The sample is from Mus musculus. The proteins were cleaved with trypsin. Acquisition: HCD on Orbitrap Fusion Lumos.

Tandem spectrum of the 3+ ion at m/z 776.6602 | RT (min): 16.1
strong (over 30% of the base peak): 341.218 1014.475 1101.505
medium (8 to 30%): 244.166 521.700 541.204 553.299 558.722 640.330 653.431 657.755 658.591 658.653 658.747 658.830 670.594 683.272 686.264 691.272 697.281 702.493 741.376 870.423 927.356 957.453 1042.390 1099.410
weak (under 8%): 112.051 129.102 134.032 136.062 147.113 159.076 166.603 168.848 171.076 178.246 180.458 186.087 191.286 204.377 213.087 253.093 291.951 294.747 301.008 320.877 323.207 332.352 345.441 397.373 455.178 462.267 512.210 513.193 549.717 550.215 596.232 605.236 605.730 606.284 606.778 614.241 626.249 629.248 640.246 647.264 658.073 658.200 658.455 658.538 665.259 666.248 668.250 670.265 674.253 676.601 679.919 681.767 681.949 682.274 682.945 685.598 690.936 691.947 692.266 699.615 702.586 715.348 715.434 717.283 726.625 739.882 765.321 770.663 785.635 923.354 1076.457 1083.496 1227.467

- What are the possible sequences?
  TGSEHNGPM[+15.9949]DGQSGSETSPDPPK, 99%

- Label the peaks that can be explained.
  129.102 y1-H2O
147.113 y1
159.076 b2
186.087 int GQ
213.087 int PD
244.166 y2
323.207 y3-H2O
341.218 y3
455.178 b9-H2O++
512.210 b5
521.700 b10++
541.204 b11-H2O++
553.299 y5
605.236 b12-H2O++
605.730 b12-NH3++
606.284 y12-H2O++
606.778 y12-NH3++
614.241 b12++
626.249 b6
640.330 y6
657.755 b13++
665.259 b7-H2O
666.248 b7-NH3
683.272 b7
686.264 b14++
741.376 y7
770.663 precursor-H2O+++
870.423 y8
927.356 b9
957.453 y9
1014.475 y10
1042.390 b10
1076.457 y21-H2O++
1083.496 y11-H2O
1099.410 b11
1101.505 y11
1227.467 b12

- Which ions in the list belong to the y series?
  y1, y2, y3, y5, y6, y7, y8, y9, y10 and y11.

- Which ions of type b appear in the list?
  b2, b5, b6, b7, b9, b10, b11, b12, b13 and b14.